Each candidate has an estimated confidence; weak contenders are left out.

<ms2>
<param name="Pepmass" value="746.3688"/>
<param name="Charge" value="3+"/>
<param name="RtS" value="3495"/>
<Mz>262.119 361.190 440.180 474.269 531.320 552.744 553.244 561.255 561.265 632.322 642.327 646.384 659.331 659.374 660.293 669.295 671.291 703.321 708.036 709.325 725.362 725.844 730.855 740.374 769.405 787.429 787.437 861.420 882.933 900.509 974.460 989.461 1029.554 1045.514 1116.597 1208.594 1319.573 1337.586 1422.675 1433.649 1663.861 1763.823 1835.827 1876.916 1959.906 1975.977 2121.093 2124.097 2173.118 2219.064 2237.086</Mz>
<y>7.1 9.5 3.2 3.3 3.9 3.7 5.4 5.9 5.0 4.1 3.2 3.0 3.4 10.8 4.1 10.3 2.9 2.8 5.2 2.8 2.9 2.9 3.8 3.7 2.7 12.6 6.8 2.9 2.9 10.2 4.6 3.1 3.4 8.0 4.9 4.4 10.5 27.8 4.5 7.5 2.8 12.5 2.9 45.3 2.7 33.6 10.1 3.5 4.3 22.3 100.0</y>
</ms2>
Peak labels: y5 (531.320); y6 (659.374); y7 (787.429); y8 (900.509); y9 (1029.554); y10 (1116.597); y11^2 (632.322); y15 (1763.823); y16 (1876.916); y17 (1975.977); y17^3 (659.331); y18^2 (1045.514); b2 (262.119); b3 (361.190); b4 (474.269); b8 (974.460); b9^2 (561.255); b11 (1337.586); b11^2 (669.295); b12^2 (725.844); b15 (1835.827); b17^2 (989.461); y7-H2O (769.405); b9-NH3^2 (552.744); b11-H2O (1319.573); b11-H2O^2 (660.293); b12-NH3 (1433.649); b17-H2O (1959.906); parent-H2O^3 (740.374); parent (2237.086)
Ranked matches:
1. FNVLDRDNM[+15.9949]SEIQQEAAIK | confident, 99%
Precursor mass error: +2.3 ppm
Cleavages seen: 13 of 18
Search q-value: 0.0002
Observed mass: 2236.085 Da
Order taken from the database: D5-N8, I18-K19

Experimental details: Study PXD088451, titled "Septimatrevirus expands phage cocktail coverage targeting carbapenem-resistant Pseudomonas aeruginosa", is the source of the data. Peptides were generated by digestion with trypsin. These spectra were measured on timsTOF HT.